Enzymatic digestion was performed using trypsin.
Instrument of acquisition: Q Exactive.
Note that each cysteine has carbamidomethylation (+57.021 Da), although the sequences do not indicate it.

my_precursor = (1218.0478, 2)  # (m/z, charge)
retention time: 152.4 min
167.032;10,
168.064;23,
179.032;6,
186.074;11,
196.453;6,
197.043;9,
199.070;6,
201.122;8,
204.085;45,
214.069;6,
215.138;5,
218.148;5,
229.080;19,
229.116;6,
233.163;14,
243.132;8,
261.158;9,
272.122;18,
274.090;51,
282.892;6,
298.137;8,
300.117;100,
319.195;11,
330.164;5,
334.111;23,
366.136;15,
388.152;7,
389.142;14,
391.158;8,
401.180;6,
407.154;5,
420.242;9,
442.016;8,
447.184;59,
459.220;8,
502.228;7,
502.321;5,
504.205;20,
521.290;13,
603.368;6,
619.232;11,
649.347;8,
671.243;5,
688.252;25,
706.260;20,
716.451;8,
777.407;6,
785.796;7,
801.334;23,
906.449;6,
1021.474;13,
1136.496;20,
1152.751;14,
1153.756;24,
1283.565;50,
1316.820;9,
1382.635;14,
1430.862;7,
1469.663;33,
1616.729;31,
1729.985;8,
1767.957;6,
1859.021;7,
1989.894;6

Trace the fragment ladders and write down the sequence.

Precursor m/z 1218.0478, charge 2+, neutral mass 2434.081 Da.

Starting from water plus a proton (19.018), the y series reads from the C-terminus:
y2 218.148: +199.130 = a gap that may be A + K (this step gives no order)
y3 319.195: +101.047 = T
y4 420.242: +101.047 = T
y5 521.290: +101.048 = T
y6 649.347: +128.057 = Q
y7 777.407: +128.060 = Q
y8 906.449: +129.042 = E
y9 1021.474: +115.025 = D
y10 1136.496: +115.022 = D
y11 1283.565: +147.069 = F
y12 1382.635: +99.070 = V
y13 1469.663: +87.028 = S
y14 1616.729: +147.066 = F
Remaining mass between the last y ion and MH+: 818.36 = an unassigned stretch

Starting from a proton (1.007), the b series reads from the N-terminus:
b2 229.080: +228.073 = perhaps N + N
b3 300.117: +71.037 = A
b4 447.184: +147.067 = F
b5 504.205: +57.021 = G
b6 619.232: +115.027 = D
b7 706.260: +87.028 = S

From b 706.260, y 1616.729 and the neutral mass: 113.11 = L/I

These steps get as far as {228.073}AFGDSLFSVFDDEQQTTT{199.130}, leaving the gaps open. L stands for leucine or isoleucine, which have the same mass.

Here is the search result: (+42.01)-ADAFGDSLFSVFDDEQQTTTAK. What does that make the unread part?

228.073 = (+42.01)-AD (calculated 228.075)
199.130 = AK (calculated 199.132)
The peptide's calculated mass is 2434.081 Da.

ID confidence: near certain, 99%
Interpreted peaks: 201.122 y2-NH3; 218.148 y2; 229.080 b2; 272.122 a3; 300.117 b3; 319.195 y3; 391.158 internal DAFG; 407.154 internal FGDS; 420.242 y4; 447.184 b4; 459.220 internal QQTT; 504.205 b5; 521.290 y5; 619.232 b6; 649.347 y6; 688.252 b7-H2O; 706.260 b7; 777.407 y7; 801.334 b8-H2O; 906.449 y8; 1021.474 y9; 1136.496 y10; 1283.565 y11; 1382.635 y12; 1469.663 y13; 1616.729 y14
Probably mixed in: FLESVEGNQNYPLLLLTLLEK (2+), giving 261.158 b2; 502.321 y4; 603.368 y5; 716.451 y6; 1152.751 y10